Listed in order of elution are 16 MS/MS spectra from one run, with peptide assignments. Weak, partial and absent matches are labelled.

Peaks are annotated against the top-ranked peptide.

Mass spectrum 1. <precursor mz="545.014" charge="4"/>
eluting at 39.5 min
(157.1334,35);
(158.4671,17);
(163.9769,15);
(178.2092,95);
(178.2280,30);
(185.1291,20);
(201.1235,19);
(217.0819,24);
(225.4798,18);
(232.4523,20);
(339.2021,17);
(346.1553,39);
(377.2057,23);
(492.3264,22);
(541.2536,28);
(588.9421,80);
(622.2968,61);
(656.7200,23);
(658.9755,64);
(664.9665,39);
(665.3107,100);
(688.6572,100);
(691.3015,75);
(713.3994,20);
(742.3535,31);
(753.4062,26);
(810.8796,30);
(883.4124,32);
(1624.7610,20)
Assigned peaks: y5 691.3015, y5^2+ 346.1553, y11^2+ 742.3535, y12^2+ +H 810.8796, y14^3+ +GS 588.9421, y17^3+ +AEV 688.6572, b2 +LA 185.1291, a2 157.1334
Best match: LAEVGSHEK(gg)VGQHPC(cam)C(cam)VR (confidence 0.90)
Elemental formula: C89H145N31O29S2 | Measured neutral mass: 2176.027 Da

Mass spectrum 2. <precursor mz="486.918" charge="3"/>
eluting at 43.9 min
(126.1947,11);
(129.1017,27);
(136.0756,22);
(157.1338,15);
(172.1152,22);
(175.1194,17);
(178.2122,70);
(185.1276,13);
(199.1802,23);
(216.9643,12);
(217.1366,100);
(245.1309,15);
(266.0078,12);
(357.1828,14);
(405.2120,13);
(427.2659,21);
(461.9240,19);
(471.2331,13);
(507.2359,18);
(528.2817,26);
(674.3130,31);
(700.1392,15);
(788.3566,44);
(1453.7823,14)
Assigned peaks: y1 +R 175.1194, y3 +TE 405.2120, y6 +GPD 674.3130, y7 +N 788.3566, b2 +MI 245.1309, y8-17^2+ 507.2359, a2 217.1366, IA-28 internal 157.1338, IA internal 185.1276, IAK(gg) internal 427.2659
Best match: MIIAK(gg)NGPDTER (confidence 0.90)
Elemental formula: C60H103N19O21S | Measured neutral mass: 1457.732 Da

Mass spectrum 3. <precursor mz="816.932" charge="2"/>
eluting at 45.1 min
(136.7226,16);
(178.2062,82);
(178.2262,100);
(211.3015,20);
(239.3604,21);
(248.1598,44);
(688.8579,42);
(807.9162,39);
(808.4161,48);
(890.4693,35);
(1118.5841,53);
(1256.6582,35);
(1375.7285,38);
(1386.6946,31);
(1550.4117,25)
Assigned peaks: y2 +TK 248.1598, y6 890.4693, y8 +LD 1118.5841, y11 +GSI 1375.7285, b11 1256.6582, prec-18^2+ 807.9162, prec-17^2+ 808.4161
Best match: GTVGSILDRK(gg)DETK (confidence 0.90)
Elemental formula: C67H117N21O26 | Measured neutral mass: 1631.849 Da

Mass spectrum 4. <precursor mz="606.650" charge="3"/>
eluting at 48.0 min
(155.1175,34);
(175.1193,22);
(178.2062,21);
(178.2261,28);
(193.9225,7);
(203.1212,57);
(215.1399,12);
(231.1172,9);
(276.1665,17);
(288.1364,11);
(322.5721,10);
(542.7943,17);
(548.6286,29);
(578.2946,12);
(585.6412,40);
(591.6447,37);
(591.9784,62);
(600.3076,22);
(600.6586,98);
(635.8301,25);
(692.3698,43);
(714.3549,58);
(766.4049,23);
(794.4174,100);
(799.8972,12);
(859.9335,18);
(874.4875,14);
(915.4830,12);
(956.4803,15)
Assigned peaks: y1 +R 175.1193, y6 714.3549, y7 +K(gg) 956.4803, y8^2+ +K 542.7943, y9^2+ +D 600.3076, y10^2+ +A 635.8301, y11^2+ +L 692.3698, y13^2+ +GF 794.4174, y14^2+ +M 859.9335, b2 +VM 231.1172, b3 +G 288.1364, a2 203.1212
Best match: VMGFLADKK(gg)PEQGQR (confidence 0.80) or VMGFLADK(gg)KPEQGQR (confidence 0.20)
Measured neutral mass: 1816.928 Da

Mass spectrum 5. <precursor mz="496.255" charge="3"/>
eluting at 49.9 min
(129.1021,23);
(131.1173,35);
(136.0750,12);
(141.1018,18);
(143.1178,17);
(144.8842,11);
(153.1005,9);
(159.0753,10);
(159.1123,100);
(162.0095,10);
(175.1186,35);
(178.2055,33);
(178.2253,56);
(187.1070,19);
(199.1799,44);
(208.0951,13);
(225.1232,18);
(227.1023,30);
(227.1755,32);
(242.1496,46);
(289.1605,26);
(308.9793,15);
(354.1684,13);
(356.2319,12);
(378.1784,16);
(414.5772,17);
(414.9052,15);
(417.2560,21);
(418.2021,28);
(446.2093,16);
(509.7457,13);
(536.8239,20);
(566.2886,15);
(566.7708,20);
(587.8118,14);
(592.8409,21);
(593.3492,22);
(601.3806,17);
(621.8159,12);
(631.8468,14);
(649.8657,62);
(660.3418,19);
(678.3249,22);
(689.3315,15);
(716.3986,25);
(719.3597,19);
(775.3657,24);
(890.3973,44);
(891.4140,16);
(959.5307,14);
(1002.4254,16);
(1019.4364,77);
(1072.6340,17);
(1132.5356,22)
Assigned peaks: y1 +R 175.1186, y2 +N 289.1605, y3 +E 418.2021, y4 +K(gg) 660.3418, y5 +D 775.3657, y6 +D 890.3973, y7 +E 1019.4364, y8 +L 1132.5356, y8^2+ 566.7708, y8^3+ 378.1784, b2 +LQ 242.1496, y7-17 1002.4254, y10-18^2+ 678.3249, b2-17 225.1232
Best match: LQLLEDDK(gg)ENR (confidence 0.99)
Elemental formula: C61H103N19O24 | Measured neutral mass: 1485.743 Da

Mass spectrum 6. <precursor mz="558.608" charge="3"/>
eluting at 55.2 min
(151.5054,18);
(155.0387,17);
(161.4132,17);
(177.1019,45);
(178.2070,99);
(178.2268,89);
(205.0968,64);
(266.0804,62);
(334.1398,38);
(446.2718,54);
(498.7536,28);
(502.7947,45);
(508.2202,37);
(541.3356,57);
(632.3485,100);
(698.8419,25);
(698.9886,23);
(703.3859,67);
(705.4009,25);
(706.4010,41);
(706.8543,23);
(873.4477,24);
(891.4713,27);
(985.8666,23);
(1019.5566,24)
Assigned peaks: y2 +C(cam)S 266.0804, y3 +K(gg) 508.2202, b2 +FG 205.0968, b3 +E 334.1398, a2 177.1019
Best match: FGELLNHVQQK(gg)C(cam)S (confidence 0.90)
Elemental formula: C71H112N22O23S | Measured neutral mass: 1672.802 Da

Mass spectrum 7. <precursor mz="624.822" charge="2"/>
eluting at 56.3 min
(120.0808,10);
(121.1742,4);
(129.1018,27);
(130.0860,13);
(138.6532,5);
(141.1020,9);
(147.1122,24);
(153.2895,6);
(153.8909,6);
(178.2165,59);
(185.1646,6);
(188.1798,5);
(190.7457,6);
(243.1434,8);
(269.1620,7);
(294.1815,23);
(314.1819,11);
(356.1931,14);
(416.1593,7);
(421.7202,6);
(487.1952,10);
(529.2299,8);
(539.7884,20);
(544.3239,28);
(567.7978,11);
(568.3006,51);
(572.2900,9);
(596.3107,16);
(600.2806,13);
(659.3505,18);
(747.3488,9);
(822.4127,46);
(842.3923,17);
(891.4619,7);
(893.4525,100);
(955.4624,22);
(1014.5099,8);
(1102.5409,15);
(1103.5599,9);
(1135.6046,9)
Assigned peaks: y1 +K 147.1122, y2 +F 294.1815, y4 +HL 544.3239, y5 +D 659.3505, y6 +Y 822.4127, y7 +A 893.4525, y8 +K(gg) 1135.6046, y8^2+ 568.3006, b2 +(ac)-AK(gg) 356.1931, b6 842.3923, b7 +L 955.4624, b8 +F 1102.5409, y1-18 129.1018, y1-17 130.0860, b4-18 572.2900, K(gg)A internal 314.1819, YDH internal 416.1593, AYDH internal 487.1952, imm. F 120.0808
Best match: (ac)-AK(gg)AYDHLFK (confidence 0.99)
Elemental formula: C58H85N15O16 | Measured neutral mass: 1247.629 Da

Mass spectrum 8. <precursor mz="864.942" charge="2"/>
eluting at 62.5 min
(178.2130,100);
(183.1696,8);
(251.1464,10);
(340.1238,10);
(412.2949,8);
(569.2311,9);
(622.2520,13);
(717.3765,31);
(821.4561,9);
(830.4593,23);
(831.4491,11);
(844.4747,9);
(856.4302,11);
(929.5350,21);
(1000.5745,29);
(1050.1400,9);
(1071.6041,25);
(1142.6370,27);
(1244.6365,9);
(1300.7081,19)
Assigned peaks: y5 717.3765, y6 +L 830.4593, y7 +V 929.5350, y8 +A 1000.5745, y9 +A 1071.6041, y10 +A 1142.6370, y12 +GT 1300.7081, b5-18 340.1238, b8-18 569.2311, prec-17^2+ 856.4302
Best match: EGGGGAGTAAAVLGGWK(gg)R (confidence 0.90)
Elemental formula: C73H117N25O24 | Measured neutral mass: 1727.869 Da

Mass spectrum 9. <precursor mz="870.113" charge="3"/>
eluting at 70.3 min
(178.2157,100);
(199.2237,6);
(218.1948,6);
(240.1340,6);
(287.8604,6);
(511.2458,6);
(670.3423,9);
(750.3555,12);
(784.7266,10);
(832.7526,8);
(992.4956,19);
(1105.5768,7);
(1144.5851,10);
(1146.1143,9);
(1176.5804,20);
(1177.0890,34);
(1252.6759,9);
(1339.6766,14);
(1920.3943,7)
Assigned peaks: y6 750.3555, y7 +K(gg) 992.4956, y8 +I 1105.5768, y10 +SF 1339.6766, y10^2+ 670.3423, y20^2+ 1176.5804, y20^3+ 784.7266, y20-64^2+ 1144.5851, b2-17 240.1340, y20^2+ iso1 1177.0890
Best match: KQPPSDAALTM(ox)LSFIK(gg)SNC(cam)TLR (confidence 0.60)
Measured neutral mass: 2607.317 Da

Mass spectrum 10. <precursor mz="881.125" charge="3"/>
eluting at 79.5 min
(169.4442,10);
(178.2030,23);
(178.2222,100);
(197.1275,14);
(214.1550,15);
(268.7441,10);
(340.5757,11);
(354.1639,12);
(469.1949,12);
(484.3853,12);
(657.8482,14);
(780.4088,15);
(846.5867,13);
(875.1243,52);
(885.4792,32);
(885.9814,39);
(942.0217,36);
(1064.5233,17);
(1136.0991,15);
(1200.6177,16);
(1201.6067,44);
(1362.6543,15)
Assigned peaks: y9 1064.5233, y10 +H 1201.6067, y11^2+ +L 657.8482, y15^2+ 885.4792, y16^2+ +I 942.0217, y19^2+ +DC(cam)L 1136.0991, y20^2+ +E 1200.6177, b3-17 354.1639, b4-17 469.1949, b13-18^2+ 780.4088, a2 214.1550, prec-18^3+ 875.1243, y15^2+ iso1 885.9814
Best match: QLEDC(cam)LILQTLLHSK(gg)GNTQTSK (confidence 0.75) or QLEDC(cam)LILQTLLHSKGNTQTSK(gg) (confidence 0.15)
Measured neutral mass: 2640.353 Da

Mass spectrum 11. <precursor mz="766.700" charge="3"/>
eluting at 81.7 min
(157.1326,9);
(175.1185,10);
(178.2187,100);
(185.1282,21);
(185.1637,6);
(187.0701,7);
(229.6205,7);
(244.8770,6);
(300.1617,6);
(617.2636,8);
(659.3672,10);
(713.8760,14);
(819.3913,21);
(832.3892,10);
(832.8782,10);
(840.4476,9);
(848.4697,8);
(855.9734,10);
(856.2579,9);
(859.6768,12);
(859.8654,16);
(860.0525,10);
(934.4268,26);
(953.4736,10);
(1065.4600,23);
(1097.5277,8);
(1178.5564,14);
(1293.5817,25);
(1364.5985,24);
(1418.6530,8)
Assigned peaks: y1 +R 175.1185, y5 659.3672, y6 +C(cam) 819.3913, y7 +D 934.4268, y8 +M 1065.4600, y9 +L 1178.5564, y10 +D 1293.5817, y11 +A 1364.5985, y14^2+ +ADI 832.3892, b2 +LA 185.1282, a2 157.1326
Best match: LAVTSYADIADLMDC(cam)GNK(gg)AR (confidence 0.99)
Elemental formula: C95H156N28O34S2 | Measured neutral mass: 2297.078 Da

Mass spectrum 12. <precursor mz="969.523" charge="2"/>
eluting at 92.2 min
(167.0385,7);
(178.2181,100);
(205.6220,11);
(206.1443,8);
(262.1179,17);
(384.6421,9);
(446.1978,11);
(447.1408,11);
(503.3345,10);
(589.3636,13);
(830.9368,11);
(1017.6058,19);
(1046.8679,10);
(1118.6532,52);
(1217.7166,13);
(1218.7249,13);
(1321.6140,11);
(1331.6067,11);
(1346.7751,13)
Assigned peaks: y4 589.3636, y8 1017.6058, y9 +T 1118.6532, y10 +V 1217.7166, b2 +NF 262.1179, b4-18 446.1978, y10 iso1 1218.7249
Best match: NFTTEQVTAMLLSK(gg)LK (confidence 0.85)
Elemental formula: C85H144N22O27S | Measured neutral mass: 1937.031 Da

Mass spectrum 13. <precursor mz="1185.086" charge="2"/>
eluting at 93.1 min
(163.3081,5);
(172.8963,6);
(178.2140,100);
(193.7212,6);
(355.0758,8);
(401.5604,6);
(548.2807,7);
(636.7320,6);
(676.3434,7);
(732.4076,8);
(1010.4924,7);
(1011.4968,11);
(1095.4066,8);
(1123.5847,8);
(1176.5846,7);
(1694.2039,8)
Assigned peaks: y6 732.4076, y8 +YD 1010.4924, y9 +L 1123.5847, b4 548.2807, b5 +Q 676.3434, prec-17^2+ 1176.5846
Best match: TFGK(gg)QQWQQLYDTLNAWK (confidence 0.90)
Elemental formula: C109H157N29O31 | Measured neutral mass: 2368.157 Da

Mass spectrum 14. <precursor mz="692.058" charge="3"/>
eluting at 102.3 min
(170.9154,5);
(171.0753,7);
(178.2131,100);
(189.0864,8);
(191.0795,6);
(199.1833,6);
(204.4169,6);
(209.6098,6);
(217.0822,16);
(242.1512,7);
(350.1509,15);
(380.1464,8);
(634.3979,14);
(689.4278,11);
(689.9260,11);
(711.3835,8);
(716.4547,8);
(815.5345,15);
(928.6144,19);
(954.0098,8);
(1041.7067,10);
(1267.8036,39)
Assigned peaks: y5 716.4547, y6 +V 815.5345, y7 +I 928.6144, y8 +I 1041.7067, y10 +PE 1267.8036, y10^2+ 634.3979, b2 +TD 217.0822, b3 +Y 380.1464, y11-18^2+ 689.4278, y11-17^2+ 689.9260, a2 189.0864, LQ internal 242.1512, YW internal 350.1509
Best match: TDYWLQPEIIVK(gg)IITK (confidence 0.90)
Elemental formula: C98H156N22O27 | Measured neutral mass: 2073.152 Da

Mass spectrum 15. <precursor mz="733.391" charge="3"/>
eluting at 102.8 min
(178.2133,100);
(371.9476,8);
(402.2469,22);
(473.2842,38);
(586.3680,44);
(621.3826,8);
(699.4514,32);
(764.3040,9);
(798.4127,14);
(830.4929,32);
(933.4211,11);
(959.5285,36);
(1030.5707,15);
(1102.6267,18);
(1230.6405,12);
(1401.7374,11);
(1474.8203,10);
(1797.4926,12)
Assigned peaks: y3 +NLR 402.2469, y4 +A 473.2842, y5 +L 586.3680, y6 +L 699.4514, y7 +M 830.4929, y8 +E 959.5285, y9 +A 1030.5707, b7 798.4127
Best match: GVNADK(gg)VGIEAAEMLLANLR (confidence 0.90)
Elemental formula: C93H160N28O31S | Measured neutral mass: 2197.151 Da

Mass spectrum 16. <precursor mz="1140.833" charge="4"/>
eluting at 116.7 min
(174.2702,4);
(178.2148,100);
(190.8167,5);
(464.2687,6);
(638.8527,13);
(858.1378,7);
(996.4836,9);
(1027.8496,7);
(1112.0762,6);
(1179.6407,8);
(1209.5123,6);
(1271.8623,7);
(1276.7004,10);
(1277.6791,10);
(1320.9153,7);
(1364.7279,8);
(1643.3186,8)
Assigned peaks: y10 1179.6407, y11 +P 1276.7004, y11^2+ 638.8527, b4 464.2687
Best match: LNHVGDWGTQFGMLIAHLQDKFPDYLTVSPPIGDLQVFYK (confidence 0.60)
Measured neutral mass: 4559.303 Da

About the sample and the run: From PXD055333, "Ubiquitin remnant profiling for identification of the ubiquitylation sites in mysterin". Organism: Homo sapiens. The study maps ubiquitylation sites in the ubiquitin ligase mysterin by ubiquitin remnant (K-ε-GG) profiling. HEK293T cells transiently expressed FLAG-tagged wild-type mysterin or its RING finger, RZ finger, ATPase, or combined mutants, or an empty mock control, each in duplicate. Conditions of this sample: strain: HEK293T; material: cells; genotype: mysterin RING finger mutant (H4014N) overexpression; extract: K-ε-GG ubiquitin remnant peptide enrichment. Enzyme used for proteolysis: trypsin. MS/MS on Orbitrap Fusion Lumos, fragmentation by HCD.